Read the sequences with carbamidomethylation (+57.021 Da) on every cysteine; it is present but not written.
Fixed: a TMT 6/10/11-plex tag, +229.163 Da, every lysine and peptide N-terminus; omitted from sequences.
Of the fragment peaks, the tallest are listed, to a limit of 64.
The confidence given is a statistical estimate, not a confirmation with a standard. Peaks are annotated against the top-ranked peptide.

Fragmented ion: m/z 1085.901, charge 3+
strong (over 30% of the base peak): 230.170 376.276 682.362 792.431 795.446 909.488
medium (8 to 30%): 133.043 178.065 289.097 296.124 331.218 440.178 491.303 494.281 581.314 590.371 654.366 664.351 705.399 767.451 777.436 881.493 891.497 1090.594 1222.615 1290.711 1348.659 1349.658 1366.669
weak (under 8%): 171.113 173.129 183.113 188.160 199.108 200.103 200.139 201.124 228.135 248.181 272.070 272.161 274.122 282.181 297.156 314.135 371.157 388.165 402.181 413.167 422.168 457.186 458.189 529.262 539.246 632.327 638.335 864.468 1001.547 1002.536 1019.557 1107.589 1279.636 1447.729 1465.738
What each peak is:
* 376.276 = y1+ +K
* 491.303 = y2+ +D
* 590.371 = y3+ +V
* 705.399 = y4+ +D
* 792.431 = y5+ +S
* 891.497 = y6+ +V
* 1019.557 = y7+ +Q
* 1090.594 = y8+ +A
* 1290.711 = y10+ +SL
* 331.218 = b1+ +T
* 494.281 = b2+ +Y
* 581.314 = b3+ +S
* 682.362 = b4+ +T
* 795.446 = b5+ +I
* 909.488 = b6+ +N
* 1107.589 = b8+ +PT
* 1222.615 = b9+ +D
* 1279.636 = b10+ +G
* 1366.669 = b11+ +S
* 1465.738 = b12+ +V
* 1001.547 = y7-H2O+
* 1002.536 = y7-NH3+
* 664.351 = b4-H2O+
* 777.436 = b5-H2O+
* 1348.659 = b11-H2O+
* 1447.729 = b12-H2O+
* 654.366 = a4+
* 767.451 = a5+
* 881.493 = a6+
* 171.113 = int(PT-CO)
* 173.129 = int(SL-CO)
* 183.113 = int(SL-H2O)
* 199.108 = int(PT)
* 200.103 = int(AQ)
* 200.139 = int(IN-CO)
* 201.124 = int(SL)
* 228.135 = int(IN)
* 272.161 = int(SLA)
* 274.122 = int(IC)
* 289.097 = int(CQ)
* 296.124 = int(PTD-H2O)
* 314.135 = int(PTD)
* 371.157 = int(PTDG)
* 388.165 = int(CQV)
* 402.181 = int(ICQ)
* 458.189 = int(PTDGS)
* 133.043 = Imm-C(cam)
* 230.170 = intact tag
* 1349.658 = b11-H2O+ M+1
Peptide call: TYSTINPTDGSVICQVSLAQVSDVDK (confidence 0.99)
Mods: only the fixed ones | Chemical formula: C134[13C]8H233N33[15N]2O49S | Source protein: Cytosolic 10-formyltetrahydrofolate dehydrogenase (Aldh1l1, Q8R0Y6) | Position in protein: 438-463 | Organism: Mus musculus

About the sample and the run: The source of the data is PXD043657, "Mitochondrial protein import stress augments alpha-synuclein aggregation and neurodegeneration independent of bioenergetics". The sample was sourced from Mus musculus. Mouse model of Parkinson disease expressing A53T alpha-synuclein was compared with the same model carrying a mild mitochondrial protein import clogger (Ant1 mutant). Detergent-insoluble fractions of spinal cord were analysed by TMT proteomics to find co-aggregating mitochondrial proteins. Recorded for this sample: material: spinal cord, Triton X-100 insoluble fraction; extract: 0.5% Triton X-100 insoluble fraction. Protease for the digest: trypsin. Analysis was carried out on Orbitrap Fusion Lumos.